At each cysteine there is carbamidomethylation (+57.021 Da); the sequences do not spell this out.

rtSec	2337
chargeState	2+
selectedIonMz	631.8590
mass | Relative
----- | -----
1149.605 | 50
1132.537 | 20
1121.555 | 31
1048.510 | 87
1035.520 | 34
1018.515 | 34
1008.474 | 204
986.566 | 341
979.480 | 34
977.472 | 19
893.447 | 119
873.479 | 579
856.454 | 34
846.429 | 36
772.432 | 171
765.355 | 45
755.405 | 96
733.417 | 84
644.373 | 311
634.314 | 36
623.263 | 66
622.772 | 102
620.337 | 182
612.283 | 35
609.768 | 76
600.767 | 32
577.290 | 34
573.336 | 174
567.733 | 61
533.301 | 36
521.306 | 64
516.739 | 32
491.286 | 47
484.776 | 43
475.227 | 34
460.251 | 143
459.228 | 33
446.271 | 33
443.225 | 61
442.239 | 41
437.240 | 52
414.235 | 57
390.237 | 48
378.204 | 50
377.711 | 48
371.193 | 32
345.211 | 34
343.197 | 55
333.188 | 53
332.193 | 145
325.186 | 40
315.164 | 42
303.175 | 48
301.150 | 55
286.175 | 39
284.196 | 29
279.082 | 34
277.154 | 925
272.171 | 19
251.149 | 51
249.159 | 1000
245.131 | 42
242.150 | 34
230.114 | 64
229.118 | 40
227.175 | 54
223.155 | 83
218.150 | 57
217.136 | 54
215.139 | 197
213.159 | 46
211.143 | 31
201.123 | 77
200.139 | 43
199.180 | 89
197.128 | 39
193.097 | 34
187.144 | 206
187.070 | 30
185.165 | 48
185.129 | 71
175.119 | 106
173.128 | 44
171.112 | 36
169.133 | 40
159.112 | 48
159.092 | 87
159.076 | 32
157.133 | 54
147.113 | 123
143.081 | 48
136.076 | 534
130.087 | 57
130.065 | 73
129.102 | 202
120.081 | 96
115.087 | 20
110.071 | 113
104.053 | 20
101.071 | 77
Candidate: LYITQALQNAK
Certainty: 99%
Mods: none; Chemical formula: C57H95N15O17; Mass error: +0.3 ppm; Matched intensity: 65%; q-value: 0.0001; Source protein: Eukaryotic translation initiation factor 3 subunit H (PSYICH_LOCUS9607, A0A9P0GB65); Species: Psylliodes chrysocephalus; Order not fixed by the main ion series: L1-Y2
Assignments:
* 101.07 = imm(Q)
* 129.10 = y1-H2O
* 130.09 = y1-NH3
* 136.08 = imm(Y)
* 147.11 = y1
* 157.13 = AL-CO internal
* 185.13 = AL internal
* 187.14 = IT-CO internal
* 197.13 = IT-H2O internal
* 200.14 = y2-H2O
* 201.12 = y2-NH3
* 215.14 = IT internal
* 218.15 = y2
* 230.11 = TQ internal
* 242.15 = LQ internal
* 249.16 = a2
* 277.15 = b2
* 301.15 = TQA internal
* 315.16 = y3-NH3
* 325.19 = ITQ-H2O internal
* 332.19 = y3
* 343.20 = ITQ internal
* 378.20 = y7-NH3 2+
* 390.24 = b3
* 414.24 = ITQA internal
* 437.24 = y8 2+
* 442.24 = y4-H2O
* 443.23 = y4-NH3
* 460.25 = y4
* 484.78 = y9-H2O 2+
* 491.29 = b4
* 573.34 = y5
* 644.37 = y6
* 755.41 = y7-NH3
* 772.43 = y7
* 856.45 = y8-NH3
* 873.48 = y8
* 986.57 = y9

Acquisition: The sample derives from Psylliodes chrysocephalus. The protease used was trypsin. The peptide ions were fragmented by HCD; the mass spectrometer was Q Exactive.